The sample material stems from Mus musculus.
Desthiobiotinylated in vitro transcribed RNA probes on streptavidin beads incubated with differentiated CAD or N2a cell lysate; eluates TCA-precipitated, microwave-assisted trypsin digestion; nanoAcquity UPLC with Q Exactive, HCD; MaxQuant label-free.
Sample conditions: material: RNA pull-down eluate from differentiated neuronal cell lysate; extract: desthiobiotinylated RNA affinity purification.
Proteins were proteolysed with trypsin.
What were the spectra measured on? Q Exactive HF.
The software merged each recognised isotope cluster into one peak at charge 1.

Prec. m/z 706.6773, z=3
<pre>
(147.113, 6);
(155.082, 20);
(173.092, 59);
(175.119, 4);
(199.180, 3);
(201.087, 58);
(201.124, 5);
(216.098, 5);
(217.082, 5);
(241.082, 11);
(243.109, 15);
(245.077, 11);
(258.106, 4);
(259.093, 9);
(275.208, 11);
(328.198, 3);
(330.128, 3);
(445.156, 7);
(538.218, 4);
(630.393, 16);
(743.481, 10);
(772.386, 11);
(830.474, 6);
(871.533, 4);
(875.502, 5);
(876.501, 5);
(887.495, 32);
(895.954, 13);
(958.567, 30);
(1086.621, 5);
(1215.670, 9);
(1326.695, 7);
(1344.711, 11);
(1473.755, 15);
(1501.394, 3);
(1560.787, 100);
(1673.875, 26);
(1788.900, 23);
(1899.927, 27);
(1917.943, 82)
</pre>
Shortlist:
  AEEDLSEEEQSQLNQLKK [99%]
PTMs: none | Elemental formula: C87H144N24O37 | Monoisotopic mass: 2117.0124 Da | Precursor error: -1.1 ppm | Matched intensity: 86% | Bonds covered: 14 of 17 | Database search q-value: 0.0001 | From protein: Nitric oxide-associated protein 1 (Noa1, Q9JJG9) | Protein's organism: Mus musculus | Measured neutral mass: 2117.010 Da | Residues the ladder does not order: A1-E2, N14-L16
Annotated peaks:
<pre>
(147.113, 6) [y(1)];
(155.082, 20) [unassigned];
(173.092, 59) [a(2)];
(175.119, 4) [unassigned];
(199.180, 3) [unassigned];
(201.087, 58) [b(2)];
(201.124, 5) [int LS];
(216.098, 5) [int QS];
(217.082, 5) [int SE];
(241.082, 11) [int EE-H2O];
(243.109, 15) [int NQ];
(245.077, 11) [int ED];
(258.106, 4) [int EQ];
(259.093, 9) [int EE];
(275.208, 11) [y(2)];
(328.198, 3) [unassigned];
(330.128, 3) [b(3)];
(445.156, 7) [b(4)];
(538.218, 4) [unassigned];
(630.393, 16) [y(5)];
(743.481, 10) [y(6)];
(772.386, 11) [y(13)-NH3^2];
(830.474, 6) [unassigned];
(871.533, 4) [y(7)];
(875.502, 5) [unassigned];
(876.501, 5) [unassigned];
(887.495, 32) [unassigned];
(895.954, 13) [unassigned];
(958.567, 30) [y(8)];
(1086.621, 5) [y(9)];
(1215.670, 9) [y(10)];
(1326.695, 7) [y(11)-H2O];
(1344.711, 11) [y(11)];
(1473.755, 15) [y(12)];
(1501.394, 3) [unassigned];
(1560.787, 100) [y(13)];
(1673.875, 26) [y(14)];
(1788.900, 23) [y(15)];
(1899.927, 27) [y(16)-H2O];
(1917.943, 82) [y(16)]
</pre>